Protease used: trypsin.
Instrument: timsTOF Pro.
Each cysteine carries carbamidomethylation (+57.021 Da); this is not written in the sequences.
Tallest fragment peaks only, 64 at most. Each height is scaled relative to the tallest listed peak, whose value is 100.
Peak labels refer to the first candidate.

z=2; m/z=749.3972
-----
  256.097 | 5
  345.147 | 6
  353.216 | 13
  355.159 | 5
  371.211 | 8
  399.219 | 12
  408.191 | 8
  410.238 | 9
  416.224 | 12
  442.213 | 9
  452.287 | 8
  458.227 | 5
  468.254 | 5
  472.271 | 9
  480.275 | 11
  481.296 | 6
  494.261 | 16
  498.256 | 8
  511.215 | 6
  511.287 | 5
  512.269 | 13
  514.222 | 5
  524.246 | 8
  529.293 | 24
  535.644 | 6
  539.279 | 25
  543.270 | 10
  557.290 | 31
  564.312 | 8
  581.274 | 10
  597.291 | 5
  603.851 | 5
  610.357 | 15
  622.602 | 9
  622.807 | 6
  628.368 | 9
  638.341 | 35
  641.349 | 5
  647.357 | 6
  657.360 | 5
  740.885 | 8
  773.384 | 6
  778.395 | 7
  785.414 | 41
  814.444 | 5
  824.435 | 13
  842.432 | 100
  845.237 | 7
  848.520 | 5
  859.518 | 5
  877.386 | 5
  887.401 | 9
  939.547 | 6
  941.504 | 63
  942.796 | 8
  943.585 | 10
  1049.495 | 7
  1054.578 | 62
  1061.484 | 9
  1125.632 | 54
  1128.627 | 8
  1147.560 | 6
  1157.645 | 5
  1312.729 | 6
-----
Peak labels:
| m/z | ion |
|---|---|
| 256.097 | b3-18 |
| 355.159 | b4-18 |
| 480.275 | y4 |
| 529.293 | a6 |
| 539.279 | b6-18 |
| 557.290 | b6 |
| 564.312 | y5-17 |
| 603.851 | y12-18^2+ |
| 638.341 | y6 |
| 647.357 | y13-18^2+ |
| 740.885 | precursor-17^2+ |
| 785.414 | y7 |
| 824.435 | y8-18 |
| 842.432 | y8 |
| 941.504 | y9 |
| 1054.578 | y10 |
| 1125.632 | y11 |
| 1147.560 | b12-18 |
Shortlist: {"GESVALVGFGTFSVK": "99%"}
Calculated mass: 1496.7875 Da
Backbone bonds with an ion: 7 of 14
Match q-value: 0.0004
Neutral mass: 1496.780 Da